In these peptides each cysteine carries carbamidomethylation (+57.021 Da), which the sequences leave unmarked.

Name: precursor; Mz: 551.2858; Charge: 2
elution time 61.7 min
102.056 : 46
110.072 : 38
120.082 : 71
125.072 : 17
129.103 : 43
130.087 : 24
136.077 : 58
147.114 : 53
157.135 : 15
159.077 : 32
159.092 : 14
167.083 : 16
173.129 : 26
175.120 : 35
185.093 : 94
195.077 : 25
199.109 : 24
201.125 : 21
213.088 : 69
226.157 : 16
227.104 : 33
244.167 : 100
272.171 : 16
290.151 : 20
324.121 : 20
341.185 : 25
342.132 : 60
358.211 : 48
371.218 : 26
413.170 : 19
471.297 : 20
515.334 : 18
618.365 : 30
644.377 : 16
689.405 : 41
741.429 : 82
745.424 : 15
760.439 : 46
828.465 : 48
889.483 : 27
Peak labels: [(147.114, "y1"), (244.167, "y2"), (358.211, "y3"), (471.297, "y4"), (618.365, "y5"), (689.405, "y6"), (760.439, "y7"), (889.483, "y8"), (213.088, "b2"), (342.132, "b3"), (413.170, "b4"), (129.103, "y1-H2O"), (130.087, "y1-NH3"), (226.157, "y2-H2O"), (341.185, "y3-NH3"), (195.077, "b2-H2O"), (324.121, "b3-H2O"), (185.093, "a2"), (199.109, "int PE-CO"), (227.104, "int PE"), (290.151, "int AAF"), (102.056, "Imm-E"), (120.082, "Imm-F")]
Peptide call: DPEAAFINPK (prob. 0.99)
Modified residues: none
Chemical formula: C50H76N12O16
Error: +6.2 ppm
Backbone bonds with an ion: 8 of 9
Source protein: Mitochondrial 54S ribosomal protein YmL15 (CAALFM_C112610WA, Q59M32)
Species: Candida albicans
Order not fixed by the main ion series: D1-P2

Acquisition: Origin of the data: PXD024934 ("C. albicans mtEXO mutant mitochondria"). The sample was taken from Candida albicans. Conditions of this sample: material: isolated mitochondria; extract: FASP trypsin digest. Enzymatic digestion was performed using trypsin. Tandem mass spectra were obtained on LTQ Orbitrap Elite by means of HCD fragmentation.